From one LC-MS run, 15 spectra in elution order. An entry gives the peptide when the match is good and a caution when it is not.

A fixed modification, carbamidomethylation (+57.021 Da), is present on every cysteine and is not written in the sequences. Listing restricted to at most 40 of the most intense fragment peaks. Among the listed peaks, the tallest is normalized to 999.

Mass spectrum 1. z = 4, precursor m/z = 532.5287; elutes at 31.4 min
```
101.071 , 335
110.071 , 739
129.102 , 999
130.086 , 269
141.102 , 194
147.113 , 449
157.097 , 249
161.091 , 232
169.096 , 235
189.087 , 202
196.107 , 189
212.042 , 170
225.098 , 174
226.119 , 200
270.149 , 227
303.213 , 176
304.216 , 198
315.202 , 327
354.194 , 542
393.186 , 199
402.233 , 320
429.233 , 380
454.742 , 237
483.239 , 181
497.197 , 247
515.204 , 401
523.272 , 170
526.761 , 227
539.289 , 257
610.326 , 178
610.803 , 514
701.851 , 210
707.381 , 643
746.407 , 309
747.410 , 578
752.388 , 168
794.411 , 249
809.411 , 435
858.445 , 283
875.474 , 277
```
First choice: (fo)-SKSQQQLHSPALSPAHSPAK
Posterior probability: 0.60
Close rivals: S(fo)KSQQQLHSPALSPAHSPAK (confidence 0.10); SKS(fo)QQQLHSPALSPAHSPAK (confidence 0.10); none of these (confidence 0.20)
Fragment ions for the leading candidate: imm. Q at 101.071, imm. H at 110.071, y1-H2O at 129.102, y1-NH3 at 130.086, int. PA-CO at 141.102, y1 at 147.113, int. PA at 169.096, int. HS at 225.098, b2-H2O at 226.119, y5++ at 270.149, y3 at 315.202, y7++ at 354.194, int. HSPA at 393.186, y4 at 402.233, b8++ at 483.239, b9++ at 526.761, y5 at 539.289, y6 at 610.326, b11++ at 610.803, b13-H2O++ at 701.851, y7 at 707.381, y8 at 794.411

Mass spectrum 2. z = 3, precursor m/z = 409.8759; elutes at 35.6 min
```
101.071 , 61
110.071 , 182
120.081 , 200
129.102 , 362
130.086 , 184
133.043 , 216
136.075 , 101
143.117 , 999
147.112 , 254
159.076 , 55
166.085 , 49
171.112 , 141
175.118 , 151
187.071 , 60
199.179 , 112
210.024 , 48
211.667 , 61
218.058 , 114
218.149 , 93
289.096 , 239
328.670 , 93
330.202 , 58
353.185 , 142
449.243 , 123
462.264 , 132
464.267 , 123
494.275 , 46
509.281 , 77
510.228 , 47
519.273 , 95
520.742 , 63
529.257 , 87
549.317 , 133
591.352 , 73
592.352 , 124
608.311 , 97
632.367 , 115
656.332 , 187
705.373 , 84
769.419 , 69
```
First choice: GLCGAIHSS(fo)VAK
Posterior probability: 0.45
Close rivals: GLCGAIHS(fo)SVAK (confidence 0.45)
Fragment ions for the leading candidate: imm. H at 110.071, y1-H2O at 129.102, y1-NH3 at 130.086, imm. C(cam) at 133.043, a2 at 143.117, y1 at 147.112, b2 at 171.112, int. CG at 218.058, y2 at 218.149, int. CGA at 289.096, y6++ at 328.670, y9++ at 449.243, y5 at 519.273, y10-NH3++ at 520.742, y10++ at 529.257, y6 at 656.332, y7 at 769.419

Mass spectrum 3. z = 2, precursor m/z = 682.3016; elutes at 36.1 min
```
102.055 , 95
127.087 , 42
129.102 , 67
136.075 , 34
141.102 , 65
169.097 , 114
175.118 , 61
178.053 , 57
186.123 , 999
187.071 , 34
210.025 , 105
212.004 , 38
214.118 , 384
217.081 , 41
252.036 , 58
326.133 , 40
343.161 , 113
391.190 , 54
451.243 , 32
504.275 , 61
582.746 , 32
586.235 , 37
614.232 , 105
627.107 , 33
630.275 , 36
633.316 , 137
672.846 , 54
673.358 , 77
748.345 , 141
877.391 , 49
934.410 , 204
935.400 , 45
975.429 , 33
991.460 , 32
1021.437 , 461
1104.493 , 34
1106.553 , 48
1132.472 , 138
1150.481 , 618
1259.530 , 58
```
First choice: NVESGEDELTS(fo)R
Posterior probability: 0.50
Close rivals: NVESGEDELT(fo)SR (confidence 0.40)
Fragment ions for the leading candidate: imm. E at 102.055, y1 at 175.118, a2 at 186.123, int. GE at 187.071, b2 at 214.118, int. ES at 217.081, b3-NH3 at 326.133, b3 at 343.161, y3 at 391.190, y4 at 504.275, y5 at 633.316, y6 at 748.345, y7 at 877.391, y8 at 934.410, y8 isotope at 935.400, y9 at 1021.437, y10-H2O at 1132.472, y10 at 1150.481

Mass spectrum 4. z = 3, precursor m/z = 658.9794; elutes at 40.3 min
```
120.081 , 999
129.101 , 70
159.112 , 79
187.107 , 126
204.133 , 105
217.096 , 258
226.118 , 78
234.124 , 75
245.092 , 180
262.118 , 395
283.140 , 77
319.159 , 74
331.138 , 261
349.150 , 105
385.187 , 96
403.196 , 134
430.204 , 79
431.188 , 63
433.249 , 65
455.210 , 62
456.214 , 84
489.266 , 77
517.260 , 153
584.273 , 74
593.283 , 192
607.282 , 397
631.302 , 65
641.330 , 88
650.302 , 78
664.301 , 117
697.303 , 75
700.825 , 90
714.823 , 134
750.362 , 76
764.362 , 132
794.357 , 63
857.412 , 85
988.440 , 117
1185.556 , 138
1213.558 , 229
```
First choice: FNSVVTNPQGHYNPS(fo)TGK
Posterior probability: 0.50
Close rivals: FNSVVTNPQGHYNPST(fo)GK (confidence 0.40)
Fragment ions for the leading candidate: imm. F at 120.081, y1-H2O at 129.101, y2-NH3 at 187.107, y2 at 204.133, int. PQ at 226.118, a2 at 234.124, b2-NH3 at 245.092, b2 at 262.118, int. PQG at 283.140, b3-H2O at 331.138, b3 at 349.150, b4-H2O at 430.204, b4-NH3 at 431.188, y5 at 517.260, y11++ at 607.282, y6 at 631.302, y12++ at 664.301, int. PQGHYN at 697.303, y13++ at 714.823, y14++ at 764.362, y7 at 794.357, y16++ at 857.412, y9 at 988.440, y11 at 1213.558

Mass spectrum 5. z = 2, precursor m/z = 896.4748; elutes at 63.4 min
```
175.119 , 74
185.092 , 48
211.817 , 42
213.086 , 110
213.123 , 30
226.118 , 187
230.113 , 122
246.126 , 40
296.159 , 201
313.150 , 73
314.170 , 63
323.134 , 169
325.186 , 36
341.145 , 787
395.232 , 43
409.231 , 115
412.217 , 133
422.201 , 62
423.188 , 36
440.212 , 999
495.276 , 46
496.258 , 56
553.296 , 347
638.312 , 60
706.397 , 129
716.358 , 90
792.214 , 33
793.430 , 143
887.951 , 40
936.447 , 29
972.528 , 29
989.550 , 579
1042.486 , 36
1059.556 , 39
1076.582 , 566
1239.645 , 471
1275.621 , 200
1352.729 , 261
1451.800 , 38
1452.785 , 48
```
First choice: (fo)-SPQVLYSPVSPLSPHR
Posterior probability: 0.50
Close rivals: S(fo)PQVLYSPVSPLSPHR (confidence 0.30); none of these (confidence 0.20)
Fragment ions for the leading candidate: y1 at 175.119, a2 at 185.092, b2 at 213.086, int. PQ at 226.118, a3 at 313.150, b3-H2O at 323.134, int. PQV at 325.186, b3 at 341.145, int. PLSP at 395.232, y3 at 409.231, a4 at 412.217, b4-H2O at 422.201, b4-NH3 at 423.188, b4 at 440.212, y9++ at 495.276, y4 at 496.258, b5 at 553.296, y6 at 706.397, b6 at 716.358, y7 at 793.430, p-NH3++ at 887.951, y9-NH3 at 972.528, y9 at 989.550, y10-NH3 at 1059.556, y10 at 1076.582, y11 at 1239.645, y12 at 1352.729, y13 at 1451.800, y13 isotope at 1452.785

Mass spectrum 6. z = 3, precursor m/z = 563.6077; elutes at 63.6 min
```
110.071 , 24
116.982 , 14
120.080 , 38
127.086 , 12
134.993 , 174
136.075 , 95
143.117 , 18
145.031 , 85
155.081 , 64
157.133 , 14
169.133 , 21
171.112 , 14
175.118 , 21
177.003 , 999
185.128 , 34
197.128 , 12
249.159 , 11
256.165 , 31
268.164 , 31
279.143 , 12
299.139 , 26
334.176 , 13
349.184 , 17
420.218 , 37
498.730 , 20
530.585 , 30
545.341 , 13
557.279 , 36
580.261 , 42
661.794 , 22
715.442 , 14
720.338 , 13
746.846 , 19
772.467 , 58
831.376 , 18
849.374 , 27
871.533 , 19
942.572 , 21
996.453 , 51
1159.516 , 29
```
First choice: VPGLYYFT(fo)YHASSR
Posterior probability: 0.90
Close rivals: none
Fragment ions: imm. H at 110.071, imm. F at 120.080, imm. Y at 136.075, a2 at 169.133, y1 at 175.118, b2 at 197.128, int. PGL at 268.164, y5++ at 279.143, int. GLY at 334.176, y3 at 349.184, y4 at 420.218, y8++ at 498.730, y13+++ at 530.585, y5 at 557.279, y9++ at 580.261, y10++ at 661.794, y6 at 720.338, y12++ at 746.846, y7-H2O at 831.376, y8 at 996.453, y9 at 1159.516

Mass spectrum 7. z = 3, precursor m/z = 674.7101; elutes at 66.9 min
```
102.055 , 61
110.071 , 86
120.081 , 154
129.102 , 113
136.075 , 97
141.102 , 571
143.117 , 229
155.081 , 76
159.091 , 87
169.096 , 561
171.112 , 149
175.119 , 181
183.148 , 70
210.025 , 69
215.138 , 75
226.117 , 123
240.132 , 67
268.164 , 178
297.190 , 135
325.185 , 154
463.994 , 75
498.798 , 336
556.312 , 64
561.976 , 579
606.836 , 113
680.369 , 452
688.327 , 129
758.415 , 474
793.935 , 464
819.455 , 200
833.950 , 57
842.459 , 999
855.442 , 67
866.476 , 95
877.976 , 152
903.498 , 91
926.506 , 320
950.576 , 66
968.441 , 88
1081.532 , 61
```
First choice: VAPAPAGVFTDIPIS(fo)NIRR
Posterior probability: 0.80
Close rivals: none of these (confidence 0.20)
Fragment ions: imm. F at 120.081, int. AP-CO at 141.102, a2 at 143.117, int. AP at 169.096, b2 at 171.112, y1 at 175.119, int. PAG at 226.117, int. APA at 240.132, b3 at 268.164, int. PAGV at 325.185, y8++ at 498.798, y9++ at 556.312, y10++ at 606.836, y11++ at 680.369, y13++ at 758.415, y14++ at 793.935, y15-NH3++ at 833.950, y15++ at 842.459, y7-NH3 at 866.476, y16++ at 877.976, y17++ at 926.506

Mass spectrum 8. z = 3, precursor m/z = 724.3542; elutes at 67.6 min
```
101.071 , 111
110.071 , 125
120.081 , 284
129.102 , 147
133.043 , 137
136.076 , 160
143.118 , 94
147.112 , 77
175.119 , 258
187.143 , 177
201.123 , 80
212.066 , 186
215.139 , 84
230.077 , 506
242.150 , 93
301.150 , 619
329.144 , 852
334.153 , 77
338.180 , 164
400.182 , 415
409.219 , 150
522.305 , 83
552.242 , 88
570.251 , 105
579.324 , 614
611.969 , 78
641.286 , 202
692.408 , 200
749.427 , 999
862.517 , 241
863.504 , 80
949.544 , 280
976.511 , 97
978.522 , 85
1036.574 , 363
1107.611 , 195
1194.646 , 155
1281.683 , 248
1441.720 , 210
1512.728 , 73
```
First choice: (fo)-SNVASTAACSSASSLGLGLAYR
Posterior probability: 0.85
Close rivals: S(fo)NVASTAACSSASSLGLGLAYR (confidence 0.05)
Fragment ions for the leading candidate: imm. C(cam) at 133.043, imm. Y at 136.076, y1 at 175.119, int. SL at 201.123, b2-H2O at 212.066, b2 at 230.077, int. GLA at 242.150, a3 at 301.150, b3 at 329.144, y2 at 338.180, b4 at 400.182, y3 at 409.219, y4 at 522.305, b6-H2O at 570.251, y5 at 579.324, b7-H2O at 641.286, y6 at 692.408, y7 at 749.427, y8 at 862.517, y9 at 949.544, y10 at 1036.574, y11 at 1107.611, y12 at 1194.646, y13 at 1281.683, y14 at 1441.720, y15 at 1512.728

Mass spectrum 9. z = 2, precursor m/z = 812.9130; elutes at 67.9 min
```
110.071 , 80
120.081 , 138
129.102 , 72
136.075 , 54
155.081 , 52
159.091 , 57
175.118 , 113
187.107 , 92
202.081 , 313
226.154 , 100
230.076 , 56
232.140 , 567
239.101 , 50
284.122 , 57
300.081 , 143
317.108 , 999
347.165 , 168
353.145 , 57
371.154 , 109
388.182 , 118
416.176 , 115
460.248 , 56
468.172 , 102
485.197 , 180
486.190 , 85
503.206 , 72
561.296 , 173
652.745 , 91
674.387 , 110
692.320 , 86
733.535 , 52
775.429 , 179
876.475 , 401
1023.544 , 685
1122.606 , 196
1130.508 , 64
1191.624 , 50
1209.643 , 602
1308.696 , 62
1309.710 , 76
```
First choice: SNDVSVFTTLTIN(deam)GR
Posterior probability: 0.99
Close rivals: none
Fragment ions: imm. F at 120.081, y1 at 175.118, int. VS at 187.107, b2 at 202.081, int. ND at 230.076, y2 at 232.140, b3-NH3 at 300.081, b3 at 317.108, y3 at 347.165, a4 at 388.182, b4 at 416.176, y4 at 460.248, b5-H2O at 485.197, b5 at 503.206, y5 at 561.296, y6 at 674.387, y7 at 775.429, y8 at 876.475, y9 at 1023.544, y10 at 1122.606, y11-H2O at 1191.624, y11 at 1209.643

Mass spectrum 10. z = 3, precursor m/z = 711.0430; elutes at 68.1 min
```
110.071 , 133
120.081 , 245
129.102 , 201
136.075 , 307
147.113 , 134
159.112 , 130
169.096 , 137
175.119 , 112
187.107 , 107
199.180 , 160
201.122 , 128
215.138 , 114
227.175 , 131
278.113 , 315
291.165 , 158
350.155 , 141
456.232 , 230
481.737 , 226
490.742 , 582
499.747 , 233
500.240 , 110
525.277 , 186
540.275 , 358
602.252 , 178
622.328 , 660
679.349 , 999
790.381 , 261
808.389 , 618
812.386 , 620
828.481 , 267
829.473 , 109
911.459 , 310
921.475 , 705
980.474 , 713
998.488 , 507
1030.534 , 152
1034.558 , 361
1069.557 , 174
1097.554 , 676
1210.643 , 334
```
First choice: (fo)-NSDRTPLVSVLLEGPPHSGK
Posterior probability: 0.45
Close rivals: NS(fo)DRTPLVSVLLEGPPHSGK (confidence 0.25); NSDRT(fo)PLVSVLLEGPPHSGK (confidence 0.20)
Fragment ions for the leading candidate: imm. H at 110.071, y1-H2O at 129.102, y1 at 147.113, y2-NH3 at 187.107, int. LL-CO at 199.180, int. LL at 227.175, y3 at 291.165, b6++ at 350.155, b8++ at 456.232, b9-H2O++ at 490.742, b9++ at 499.747, y5 at 525.277, b10-H2O++ at 540.275, b5 at 602.252, y6 at 622.328, y7 at 679.349, y8-H2O at 790.381, y8 at 808.389, b7 at 812.386, b8 at 911.459, y9 at 921.475, b9-H2O at 980.474, b9 at 998.488, y10 at 1034.558, a10 at 1069.557, b10 at 1097.554, b11 at 1210.643

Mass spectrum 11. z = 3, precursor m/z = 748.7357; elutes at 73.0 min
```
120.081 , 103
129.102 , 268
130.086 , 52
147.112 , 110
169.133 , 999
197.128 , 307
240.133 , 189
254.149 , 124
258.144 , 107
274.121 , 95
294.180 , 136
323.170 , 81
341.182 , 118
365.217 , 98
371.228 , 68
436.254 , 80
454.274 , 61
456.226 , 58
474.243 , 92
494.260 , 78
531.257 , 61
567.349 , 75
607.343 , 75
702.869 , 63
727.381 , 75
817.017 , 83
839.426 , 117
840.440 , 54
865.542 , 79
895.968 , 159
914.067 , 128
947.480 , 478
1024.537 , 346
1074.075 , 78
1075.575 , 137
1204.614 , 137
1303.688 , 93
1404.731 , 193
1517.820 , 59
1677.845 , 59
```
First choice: PVGSIICITVEKPQDIEAFK
Posterior probability: 0.99
Close rivals: none
Specificity: one end was not made by the enzyme
Fragment ions: imm. F at 120.081, y1-H2O at 129.102, y1-NH3 at 130.086, y1 at 147.112, a2 at 169.133, b2 at 197.128, int. EK-H2O at 240.133, b3 at 254.149, int. EK at 258.144, int. IC at 274.121, y2 at 294.180, b4-H2O at 323.170, b4 at 341.182, y3 at 365.217, int. GSII at 371.228, b5-H2O at 436.254, y8++ at 474.243, y4 at 494.260, b6 at 567.349, y5 at 607.343, y12++ at 702.869, b7 at 727.381, y14++ at 839.426, y15++ at 895.968, y8 at 947.480, y18++ at 1024.537, y19++ at 1074.075, y9 at 1075.575, y10 at 1204.614, y11 at 1303.688, y12 at 1404.731, y13 at 1517.820, y14 at 1677.845

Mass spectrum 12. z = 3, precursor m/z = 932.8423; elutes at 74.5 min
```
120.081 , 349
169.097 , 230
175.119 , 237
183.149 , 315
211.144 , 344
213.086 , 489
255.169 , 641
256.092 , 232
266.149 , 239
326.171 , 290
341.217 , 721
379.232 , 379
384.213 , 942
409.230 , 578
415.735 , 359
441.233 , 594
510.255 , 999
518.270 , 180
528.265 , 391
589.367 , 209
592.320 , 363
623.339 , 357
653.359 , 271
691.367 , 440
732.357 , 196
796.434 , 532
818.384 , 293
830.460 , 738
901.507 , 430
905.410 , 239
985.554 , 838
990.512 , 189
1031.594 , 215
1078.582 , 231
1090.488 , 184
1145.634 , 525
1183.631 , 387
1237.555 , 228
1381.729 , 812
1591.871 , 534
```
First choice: (fo)-LLEGSLGEPAPLPLPTPQQPPAGVPHR
Posterior probability: 0.90
Close rivals: none
Fragment ions: int. PA at 169.097, y1 at 175.119, int. PL-CO at 183.149, int. PL at 211.144, b2 at 255.169, int. PAP at 266.149, int. PAPL at 379.232, b3 at 384.213, y3 at 409.230, y8++ at 415.735, b4 at 441.233, b5-H2O at 510.255, b5 at 528.265, int. PAPLPL at 589.367, y11++ at 592.320, b6-H2O at 623.339, y13++ at 691.367, y15++ at 796.434, y8 at 830.460, y17++ at 901.507, y19++ at 985.554, y21++ at 1078.582, y11 at 1183.631, y13 at 1381.729, y15 at 1591.871

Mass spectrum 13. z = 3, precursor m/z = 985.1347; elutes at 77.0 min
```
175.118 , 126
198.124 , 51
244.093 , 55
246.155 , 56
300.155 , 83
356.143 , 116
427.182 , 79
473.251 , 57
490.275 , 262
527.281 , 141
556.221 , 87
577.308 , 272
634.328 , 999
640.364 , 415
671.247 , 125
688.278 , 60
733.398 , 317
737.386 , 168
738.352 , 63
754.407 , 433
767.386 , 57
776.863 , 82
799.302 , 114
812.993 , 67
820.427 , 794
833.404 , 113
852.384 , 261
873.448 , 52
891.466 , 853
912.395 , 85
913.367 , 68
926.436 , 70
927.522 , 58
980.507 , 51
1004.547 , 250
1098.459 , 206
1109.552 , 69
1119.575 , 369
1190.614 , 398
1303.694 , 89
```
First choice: S(ph)KTDLLNPEEAEDQLADIASVGSPFAR
Posterior probability: 0.70
Close rivals: SKT(ph)DLLNPEEAEDQLADIASVGSPFAR (confidence 0.25)
Fragment ions for the leading candidate: y1 at 175.118, b2-H3PO4 at 198.124, int. DQ at 244.093, y2 at 246.155, int. LAD at 300.155, int. PEE at 356.143, int. PEEA at 427.182, y4-NH3 at 473.251, y4 at 490.275, b5-H3PO4 at 527.281, int. PEEAE at 556.221, y5 at 577.308, y6 at 634.328, b6-H3PO4 at 640.364, int. PEEAED at 671.247, y7 at 733.398, b7-H3PO4 at 754.407, b14-H3PO4++ at 776.863, y8 at 820.427, b15-H3PO4++ at 833.404, b7 at 852.384, y9-H2O at 873.448, y9 at 891.466, b17-H3PO4++ at 926.436, b9-H3PO4 at 980.507, y10 at 1004.547, b10-H3PO4 at 1109.552, y11 at 1119.575, y12 at 1190.614, y13 at 1303.694

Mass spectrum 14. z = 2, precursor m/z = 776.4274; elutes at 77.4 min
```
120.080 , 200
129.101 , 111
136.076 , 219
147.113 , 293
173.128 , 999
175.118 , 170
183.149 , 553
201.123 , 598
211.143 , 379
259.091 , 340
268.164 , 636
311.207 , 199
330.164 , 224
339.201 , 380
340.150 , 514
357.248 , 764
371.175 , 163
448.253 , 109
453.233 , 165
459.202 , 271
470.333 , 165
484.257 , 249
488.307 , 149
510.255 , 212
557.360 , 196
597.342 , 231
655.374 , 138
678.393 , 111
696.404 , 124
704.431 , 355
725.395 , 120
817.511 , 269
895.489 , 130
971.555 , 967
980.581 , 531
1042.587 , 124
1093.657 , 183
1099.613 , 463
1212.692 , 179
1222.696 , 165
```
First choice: (fo)-DVPLGAPLCIIVEK
Posterior probability: 0.85
Close rivals: none of these (confidence 0.15)
Fragment ions: y1-H2O at 129.101, y1 at 147.113, int. PLG at 268.164, int. PLGA at 339.201, b3 at 340.150, int. PLC at 371.175, b4 at 453.233, int. PLCI at 484.257, y4 at 488.307, b5 at 510.255, int. PLCII at 597.342, y12++ at 655.374, y13-NH3++ at 696.404, y8 at 971.555, y9 at 1042.587, y10 at 1099.613, y11 at 1212.692

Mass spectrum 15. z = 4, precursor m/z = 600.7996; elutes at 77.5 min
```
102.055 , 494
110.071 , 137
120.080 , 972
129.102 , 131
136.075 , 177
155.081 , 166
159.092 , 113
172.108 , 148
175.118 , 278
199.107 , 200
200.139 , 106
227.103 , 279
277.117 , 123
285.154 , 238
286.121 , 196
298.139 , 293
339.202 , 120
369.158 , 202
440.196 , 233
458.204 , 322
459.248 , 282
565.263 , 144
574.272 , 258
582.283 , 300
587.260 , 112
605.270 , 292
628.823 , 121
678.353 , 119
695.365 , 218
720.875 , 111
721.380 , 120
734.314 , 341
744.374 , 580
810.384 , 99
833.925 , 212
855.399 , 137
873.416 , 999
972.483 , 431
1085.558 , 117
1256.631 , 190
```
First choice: PGMTAFEPEALGNLVEGLDFHR
Posterior probability: 0.99
Close rivals: none
Specificity: one end was not made by the enzyme
Fragment ions: imm. E at 102.055, imm. H at 110.071, imm. F at 120.080, b2 at 155.081, y1 at 175.118, int. EP-CO at 199.107, int. EP at 227.103, int. FE at 277.117, int. LGN at 285.154, b3 at 286.121, int. PEA at 298.139, b4-H2O at 369.158, b5-H2O at 440.196, b5 at 458.204, y3 at 459.248, y4 at 574.272, int. PEALGN at 582.283, b6-H2O at 587.260, b6 at 605.270, y11++ at 628.823, y13++ at 720.875, y13++ isotope at 721.380, b7 at 734.314, y6 at 744.374, y15++ at 833.925, y7-H2O at 855.399, y7 at 873.416, y8 at 972.483, y9 at 1085.558, y11 at 1256.631

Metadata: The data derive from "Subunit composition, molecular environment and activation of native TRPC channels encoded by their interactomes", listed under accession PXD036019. Species listed for the study: Mus musculus and Rattus norvegicus. The sample: material: brain plasma membrane-enriched fraction; genotype: TRPC1 knockout; treatment: affinity purification with anti-TRPC1 antibodies (1A+1B); extract: solubilised in ComplexioLyte CL-91. Digested with trypsin.